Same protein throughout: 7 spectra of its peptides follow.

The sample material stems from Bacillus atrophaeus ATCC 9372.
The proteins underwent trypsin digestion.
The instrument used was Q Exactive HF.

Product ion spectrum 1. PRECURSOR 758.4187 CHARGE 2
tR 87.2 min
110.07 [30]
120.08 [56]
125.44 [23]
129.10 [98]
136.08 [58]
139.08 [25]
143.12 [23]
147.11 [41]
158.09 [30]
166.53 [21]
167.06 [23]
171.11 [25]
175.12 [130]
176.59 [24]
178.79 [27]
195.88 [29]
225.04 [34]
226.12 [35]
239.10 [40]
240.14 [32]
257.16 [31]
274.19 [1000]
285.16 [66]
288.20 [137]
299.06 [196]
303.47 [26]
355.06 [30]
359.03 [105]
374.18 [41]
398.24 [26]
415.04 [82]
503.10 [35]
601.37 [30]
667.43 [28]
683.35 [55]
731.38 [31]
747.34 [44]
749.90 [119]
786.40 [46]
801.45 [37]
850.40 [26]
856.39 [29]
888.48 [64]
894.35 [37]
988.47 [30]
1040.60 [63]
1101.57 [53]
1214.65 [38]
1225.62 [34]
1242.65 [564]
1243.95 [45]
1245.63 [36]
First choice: NGLLIRFPESDVR - almost certain, 99%
What each peak is:
175.12	y1
274.19	y2
285.16	b3
398.24	b4
667.43	b6
1040.60	b9
1242.65	b11
158.09	y1-NH3
988.47	y8-NH3
1101.57	y9-NH3
1214.65	y10-NH3
1225.62	b11-NH3
257.16	a3
749.90	prec-NH3²⁺
143.12	GL-CO internal
171.11	GL internal
120.08	imm. F

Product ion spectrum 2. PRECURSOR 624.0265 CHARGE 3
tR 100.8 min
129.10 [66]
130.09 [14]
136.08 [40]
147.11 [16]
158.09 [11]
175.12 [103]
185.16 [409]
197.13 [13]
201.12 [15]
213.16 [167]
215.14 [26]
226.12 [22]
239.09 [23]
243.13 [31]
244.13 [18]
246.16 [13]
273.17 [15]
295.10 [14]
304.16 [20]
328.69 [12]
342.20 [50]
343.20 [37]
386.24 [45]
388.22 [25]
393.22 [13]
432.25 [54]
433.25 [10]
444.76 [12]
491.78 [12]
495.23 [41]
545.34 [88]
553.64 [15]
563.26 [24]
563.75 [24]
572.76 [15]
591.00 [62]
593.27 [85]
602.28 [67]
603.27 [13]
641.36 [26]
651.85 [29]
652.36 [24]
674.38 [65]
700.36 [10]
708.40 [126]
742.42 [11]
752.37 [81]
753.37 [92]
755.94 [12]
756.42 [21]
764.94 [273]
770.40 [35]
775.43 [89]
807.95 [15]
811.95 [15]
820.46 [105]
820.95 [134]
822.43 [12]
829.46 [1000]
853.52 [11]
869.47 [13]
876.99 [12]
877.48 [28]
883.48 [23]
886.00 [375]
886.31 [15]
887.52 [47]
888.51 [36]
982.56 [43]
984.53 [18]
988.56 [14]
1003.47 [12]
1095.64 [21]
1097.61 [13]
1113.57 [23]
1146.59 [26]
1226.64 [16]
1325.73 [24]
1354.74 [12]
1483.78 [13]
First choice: VLEIIREELTEIKER - almost certain, 99%
What each peak is:
175.12	y1
304.16	y2
432.25	y3
545.34	y4
273.17	y4²⁺
674.38	y5
775.43	y6
388.22	y6²⁺
888.51	y7
444.76	y7²⁺
1146.59	y9
651.85	y10²⁺
708.40	y11²⁺
764.94	y12²⁺
829.46	y13²⁺
886.00	y14²⁺
591.00	y14³⁺
213.16	b2
342.20	b3
853.52	b7
982.56	b8
491.78	b8²⁺
1095.64	b9
1325.73	b11
158.09	y1-NH3
328.69	y5-H2O²⁺
755.94	y12-H2O²⁺
756.42	y12-NH3²⁺
820.46	y13-H2O²⁺
820.95	y13-NH3²⁺
876.99	y14-H2O²⁺
877.48	y14-NH3²⁺
185.16	a2
197.13	LT-H2O internal
215.14	LT internal
243.13	LE internal

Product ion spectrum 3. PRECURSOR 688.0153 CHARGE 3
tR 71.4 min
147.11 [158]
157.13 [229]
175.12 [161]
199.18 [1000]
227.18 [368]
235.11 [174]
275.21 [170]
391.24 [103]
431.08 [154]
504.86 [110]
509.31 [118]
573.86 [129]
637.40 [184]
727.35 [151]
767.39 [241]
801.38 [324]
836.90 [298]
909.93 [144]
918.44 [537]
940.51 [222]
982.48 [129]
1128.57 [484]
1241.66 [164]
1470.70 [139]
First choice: ILYAMNDLGMTSDKAYKK - almost certain, 99%
What each peak is:
147.11	y1
275.21	y2
509.31	y4
637.40	y5
940.51	y8
1128.57	y10
1241.66	y11
1470.70	y13
801.38	y14²⁺
836.90	y15²⁺
918.44	y16²⁺
227.18	b2
727.35	y13-NH3²⁺
909.93	y16-NH3²⁺
199.18	a2
235.11	YA internal

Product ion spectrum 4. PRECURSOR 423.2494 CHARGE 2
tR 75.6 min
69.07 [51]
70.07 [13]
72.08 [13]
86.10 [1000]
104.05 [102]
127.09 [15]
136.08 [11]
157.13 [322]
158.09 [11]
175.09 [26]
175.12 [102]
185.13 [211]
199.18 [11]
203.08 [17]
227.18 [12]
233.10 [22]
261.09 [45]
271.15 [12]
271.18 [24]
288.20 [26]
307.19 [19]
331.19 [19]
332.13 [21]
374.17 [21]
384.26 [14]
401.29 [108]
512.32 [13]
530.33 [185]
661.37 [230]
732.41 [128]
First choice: IAMEILR - almost certain, 99%
What each peak is:
175.12	y1
288.20	y2
401.29	y3
530.33	y4
661.37	y5
331.19	y5²⁺
732.41	y6
185.13	b2
158.09	y1-NH3
271.18	y2-NH3
384.26	y3-NH3
512.32	y4-H2O
157.13	a2
175.09	AM-CO internal
199.18	IL-CO internal
203.08	AM internal
227.18	IL internal
233.10	ME-CO internal
261.09	ME internal
332.13	AME internal
374.17	MEI internal
86.10	imm. L/I
104.05	imm. M

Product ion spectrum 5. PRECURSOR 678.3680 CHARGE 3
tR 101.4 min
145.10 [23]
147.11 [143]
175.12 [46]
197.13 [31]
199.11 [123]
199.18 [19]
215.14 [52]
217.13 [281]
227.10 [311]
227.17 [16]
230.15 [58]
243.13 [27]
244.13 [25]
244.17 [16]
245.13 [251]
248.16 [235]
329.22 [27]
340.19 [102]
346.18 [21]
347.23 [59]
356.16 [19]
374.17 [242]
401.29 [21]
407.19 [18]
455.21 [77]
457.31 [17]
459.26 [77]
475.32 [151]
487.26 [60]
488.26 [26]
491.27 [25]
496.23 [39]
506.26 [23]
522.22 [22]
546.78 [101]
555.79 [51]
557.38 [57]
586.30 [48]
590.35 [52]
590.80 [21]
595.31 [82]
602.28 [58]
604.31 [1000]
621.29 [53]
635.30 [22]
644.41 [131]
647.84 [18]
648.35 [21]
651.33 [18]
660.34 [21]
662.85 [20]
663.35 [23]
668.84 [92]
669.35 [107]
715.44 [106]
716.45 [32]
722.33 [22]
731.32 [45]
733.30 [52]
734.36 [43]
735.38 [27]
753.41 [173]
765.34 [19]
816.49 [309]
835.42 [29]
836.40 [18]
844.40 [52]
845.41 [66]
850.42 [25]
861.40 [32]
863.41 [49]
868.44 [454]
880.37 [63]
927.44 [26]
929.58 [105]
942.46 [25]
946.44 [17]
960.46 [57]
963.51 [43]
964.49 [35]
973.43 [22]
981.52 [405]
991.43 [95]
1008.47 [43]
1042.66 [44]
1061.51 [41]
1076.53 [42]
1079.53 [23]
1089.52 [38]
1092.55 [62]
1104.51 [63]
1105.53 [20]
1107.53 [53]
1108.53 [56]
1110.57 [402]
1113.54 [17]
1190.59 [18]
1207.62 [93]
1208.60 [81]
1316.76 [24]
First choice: ATKGEEDLM[Oxidation]IITASGVLIR - almost certain, 99%
What each peak is:
175.12	y1
401.29	y3
557.38	y5
644.41	y6
715.44	y7
816.49	y8
929.58	y9
1042.66	y10
981.52	y18²⁺
244.13	b5²⁺
731.32	b7
844.40	b8
991.43	b9
496.23	b9²⁺
1104.51	b10
927.44	b9-CH4SO
973.43	b9-H2O
145.10	a2
1076.53	a10

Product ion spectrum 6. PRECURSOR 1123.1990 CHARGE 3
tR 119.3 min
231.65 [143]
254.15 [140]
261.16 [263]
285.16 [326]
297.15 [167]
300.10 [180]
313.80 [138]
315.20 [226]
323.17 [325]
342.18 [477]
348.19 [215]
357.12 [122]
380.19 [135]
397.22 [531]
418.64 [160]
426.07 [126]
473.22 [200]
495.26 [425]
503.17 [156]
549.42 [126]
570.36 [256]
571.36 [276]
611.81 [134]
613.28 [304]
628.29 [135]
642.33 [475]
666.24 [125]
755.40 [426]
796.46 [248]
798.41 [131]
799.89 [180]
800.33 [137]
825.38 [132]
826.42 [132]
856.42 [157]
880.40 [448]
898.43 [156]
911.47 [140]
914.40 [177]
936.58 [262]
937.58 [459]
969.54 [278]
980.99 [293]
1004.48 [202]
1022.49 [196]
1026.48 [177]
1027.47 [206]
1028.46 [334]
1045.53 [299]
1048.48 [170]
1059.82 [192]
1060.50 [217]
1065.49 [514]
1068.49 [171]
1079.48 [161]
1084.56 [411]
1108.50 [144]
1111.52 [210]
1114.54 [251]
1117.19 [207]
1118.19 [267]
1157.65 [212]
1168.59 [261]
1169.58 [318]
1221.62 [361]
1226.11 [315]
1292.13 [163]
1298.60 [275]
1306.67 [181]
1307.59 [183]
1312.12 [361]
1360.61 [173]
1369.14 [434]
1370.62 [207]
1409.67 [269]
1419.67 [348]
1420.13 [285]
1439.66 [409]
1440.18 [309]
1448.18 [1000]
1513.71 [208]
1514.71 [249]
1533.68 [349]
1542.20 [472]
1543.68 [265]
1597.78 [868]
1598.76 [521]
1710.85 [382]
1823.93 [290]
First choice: GVQGMGTNGDDFVEHLISTSTHDTILFFSNK - almost certain, 99%
What each peak is:
261.16	y2
348.19	y3
495.26	y4
642.33	y5
755.40	y6
969.54	y8
1084.56	y9
1221.62	y10
1409.67	y12
1597.78	y14
1710.85	y15
1823.93	y16
980.99	y17²⁺
1045.53	y18²⁺
1168.59	y20²⁺
1226.11	y21²⁺
1312.12	y23²⁺
1369.14	y24²⁺
1419.67	y25²⁺
1448.18	y26²⁺
1513.71	y27²⁺
1542.20	y28²⁺
285.16	b3
342.18	b4
473.22	b5
1439.66	y26-NH3²⁺
1533.68	y28-NH3²⁺
613.28	b7-H2O
1065.49	b21-NH3²⁺
1298.60	b25-NH3²⁺
1117.19	prec-H2O³⁺
380.19	EHL internal

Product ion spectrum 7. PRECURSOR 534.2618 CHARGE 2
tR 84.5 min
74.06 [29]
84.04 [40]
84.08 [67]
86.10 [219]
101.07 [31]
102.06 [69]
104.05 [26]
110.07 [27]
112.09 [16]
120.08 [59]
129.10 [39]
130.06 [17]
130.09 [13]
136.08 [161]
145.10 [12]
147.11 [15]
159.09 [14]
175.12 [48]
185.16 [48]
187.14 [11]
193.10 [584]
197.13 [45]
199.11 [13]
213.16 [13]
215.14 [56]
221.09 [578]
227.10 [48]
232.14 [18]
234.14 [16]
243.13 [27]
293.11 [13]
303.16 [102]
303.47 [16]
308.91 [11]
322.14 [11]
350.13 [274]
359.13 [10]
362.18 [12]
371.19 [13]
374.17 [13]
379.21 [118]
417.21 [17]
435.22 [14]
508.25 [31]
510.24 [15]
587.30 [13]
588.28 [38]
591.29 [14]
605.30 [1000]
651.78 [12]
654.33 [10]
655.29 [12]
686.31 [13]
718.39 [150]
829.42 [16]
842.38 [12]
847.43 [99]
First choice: GYEIPEFGR - almost certain, 99%
What each peak is:
175.12	y1
232.14	y2
379.21	y3
508.25	y4
605.30	y5
303.16	y5²⁺
718.39	y6
847.43	y7
221.09	b2
350.13	b3
362.18	y3-NH3
587.30	y5-H2O
588.28	y5-NH3
829.42	y7-H2O
193.10	a2
322.14	a3
199.11	PE-CO internal
215.14	EI-CO internal
227.10	PE internal
243.13	EI internal
293.11	YE internal
374.17	PEF internal
84.04	imm. E-H2O
86.10	imm. L/I
102.06	imm. E
112.09	imm. R-NH3
120.08	imm. F
136.08	imm. Y

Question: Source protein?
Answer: DNA gyrase subunit A (gyrA, A0ABM5M3A3).

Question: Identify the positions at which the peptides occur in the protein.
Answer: ILYAMNDLGMTSDKAYKK (49-66), IAMEILR (131-137), VLEIIREELTEIKER (464-478), GVQGMGTNGDDFVEHLISTSTHDTILFFSNK (533-563), GYEIPEFGR (571-579), NGLLIRFPESDVR (667-679), ATKGEEDLMIITASGVLIR (755-773).

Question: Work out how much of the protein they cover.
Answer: Coverage: 112 of 821 residues, 14%.